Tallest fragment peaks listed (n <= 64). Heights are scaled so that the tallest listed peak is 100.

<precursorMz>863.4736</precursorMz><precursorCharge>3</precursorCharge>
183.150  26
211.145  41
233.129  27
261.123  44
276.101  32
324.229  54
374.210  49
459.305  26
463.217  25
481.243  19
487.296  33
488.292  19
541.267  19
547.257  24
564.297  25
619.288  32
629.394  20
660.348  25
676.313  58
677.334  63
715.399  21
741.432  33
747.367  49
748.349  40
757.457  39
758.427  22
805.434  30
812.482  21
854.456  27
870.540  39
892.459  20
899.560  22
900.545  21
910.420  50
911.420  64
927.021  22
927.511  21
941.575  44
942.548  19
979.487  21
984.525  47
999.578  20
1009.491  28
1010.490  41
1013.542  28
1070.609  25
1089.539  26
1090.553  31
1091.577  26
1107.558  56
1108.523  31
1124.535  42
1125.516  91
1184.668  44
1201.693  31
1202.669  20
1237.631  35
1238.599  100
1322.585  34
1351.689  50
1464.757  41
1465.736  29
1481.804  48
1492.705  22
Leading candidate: QH[+57.0215]LQIQSSQPSLNEAIQNLAAIK
Chance of being right: 60%
Not ruled out: [+57.0215]-QHLQIQSSQPSLNEAIQNLAAIK, probability 10%; something unlisted, probability 30%
These differ only in where the modification sits.
Observed mass: 2587.399 Da
What each peak is, assuming the first:
183.150  26 none
211.145  41 none
233.129  27 none
261.123  44 none
276.101  32 none
324.229  54 none
374.210  49 none
459.305  26 none
463.217  25 none
481.243  19 b8-18^2
487.296  33 none
488.292  19 none
541.267  19 none
547.257  24 b4-17
564.297  25 b4
619.288  32 none
629.394  20 y6
660.348  25 b5-17
676.313  58 none
677.334  63 none
715.399  21 none
741.432  33 y14^2
747.367  49 none
748.349  40 none
757.457  39 y7
758.427  22 none
805.434  30 b6
812.482  21 none
854.456  27 none
870.540  39 y8
892.459  20 b7
899.560  22 none
900.545  21 none
910.420  50 none
911.420  64 none
927.021  22 none
927.511  21 none
941.575  44 y9
942.548  19 none
979.487  21 b8
984.525  47 none
999.578  20 none
1009.491  28 none
1010.490  41 none
1013.542  28 none
1070.609  25 y10
1089.539  26 b9-18
1090.553  31 none
1091.577  26 none
1107.558  56 b9
1108.523  31 none
1124.535  42 none
1125.516  91 none
1184.668  44 y11
1201.693  31 none
1202.669  20 none
1237.631  35 none
1238.599  100 none
1322.585  34 none
1351.689  50 none
1464.757  41 none
1465.736  29 none
1481.804  48 y14
1492.705  22 none

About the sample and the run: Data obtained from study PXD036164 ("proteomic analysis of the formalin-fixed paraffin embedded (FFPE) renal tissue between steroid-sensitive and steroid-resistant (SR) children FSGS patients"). Biological source: Homo sapiens. Sample conditions: material: kidney biopsy, formalin-fixed paraffin-embedded; clinical group: focal segmental glomerulosclerosis (children). Enzymatic digestion was performed using trypsin. Run on Q Exactive HF, fragmented with HCD.